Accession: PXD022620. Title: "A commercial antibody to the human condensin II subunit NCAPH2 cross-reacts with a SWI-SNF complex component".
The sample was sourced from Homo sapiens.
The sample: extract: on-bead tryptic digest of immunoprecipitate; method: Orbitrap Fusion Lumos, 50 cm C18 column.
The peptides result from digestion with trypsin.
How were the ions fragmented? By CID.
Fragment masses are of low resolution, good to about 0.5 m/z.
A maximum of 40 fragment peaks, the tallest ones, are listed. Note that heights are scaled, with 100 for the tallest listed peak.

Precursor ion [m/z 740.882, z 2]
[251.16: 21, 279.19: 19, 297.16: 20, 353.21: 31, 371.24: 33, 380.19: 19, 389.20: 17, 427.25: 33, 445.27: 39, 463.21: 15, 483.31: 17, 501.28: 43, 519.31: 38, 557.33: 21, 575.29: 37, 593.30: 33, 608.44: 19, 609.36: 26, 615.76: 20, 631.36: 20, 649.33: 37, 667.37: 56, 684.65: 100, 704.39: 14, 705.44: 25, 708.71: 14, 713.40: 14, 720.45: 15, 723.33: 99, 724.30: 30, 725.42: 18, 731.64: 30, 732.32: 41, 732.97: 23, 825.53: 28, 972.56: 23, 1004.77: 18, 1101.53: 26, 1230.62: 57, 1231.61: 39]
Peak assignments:
609.36,y5+
825.53,y7+ +SE
972.56,y8+ +F
1101.53,y9+ +E
1230.62,y10+ +E
615.76,y10++
684.65,y11++ +H
251.16,b2+ +IH
380.19,b3+ +E
720.45,y6-H2O+
732.32,prec-H2O++
1231.61,y10+ isotope
Top hit: IHEEFSEHALLR, probability 99%
Modifications: none | Theoretical neutral mass: 1479.7470 Da | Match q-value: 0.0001 | Protein match: Exosome complex exonuclease RRP44 (DIS3, Q9Y2L1) | Residues: 678-689 | Order not shown by the fragments: S6-E7, H8-R12